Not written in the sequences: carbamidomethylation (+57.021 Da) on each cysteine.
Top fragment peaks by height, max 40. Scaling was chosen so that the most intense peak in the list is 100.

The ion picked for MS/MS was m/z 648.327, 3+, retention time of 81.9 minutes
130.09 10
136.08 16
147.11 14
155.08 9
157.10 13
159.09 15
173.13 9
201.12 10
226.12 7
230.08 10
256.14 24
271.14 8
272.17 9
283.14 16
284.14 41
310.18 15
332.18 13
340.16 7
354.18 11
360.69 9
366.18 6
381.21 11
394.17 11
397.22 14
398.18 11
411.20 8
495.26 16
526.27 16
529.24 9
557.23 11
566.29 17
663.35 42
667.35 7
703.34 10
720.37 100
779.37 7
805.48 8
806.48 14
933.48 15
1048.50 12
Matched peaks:
147.11 → y1
310.18 → y2
381.21 → y3
495.26 → y4
566.29 → y5
663.35 → y6
332.18 → y6(2+)
720.37 → y7
360.69 → y7(2+)
933.48 → y10
1048.50 → y11
157.10 → b2
271.14 → b3
667.35 → b6
130.09 → y1-NH3
703.34 → y7-NH3
779.37 → b7-NH3
155.08 → internal GP
226.12 → internal GPA
230.08 → internal DGG
256.14 → internal PW-CO
283.14 → internal PAN
284.14 → internal PW
340.16 → internal GPAN
354.18 → internal PANA
397.22 → internal PWI
398.18 → internal NPW
526.27 → internal PWIE
136.08 → Y immonium
159.09 → W immonium
Top hit: GVNPWIEVDGGVGPANAYK (secure, 99%)
Modified residues: none | Elemental formula: C88H131N23O27 | Protein: ribulose-phosphate 3-epimerase (KK1_001771, A0A151SL26) | Species: Cajanus cajan | Observed mass: 1941.959 Da | Order not fixed by the main ion series: G1-V2, P4-I6, E7-V8, G10-V12

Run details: The origin of the sample is Cajanus cajan. Leaf protein extraction, FASP digestion with trypsin, C18 stage-tip cleanup, LC-MS/MS on Q Exactive HF. The sample: material: leaf. Protease: trypsin. Instrument | Q Exactive HF.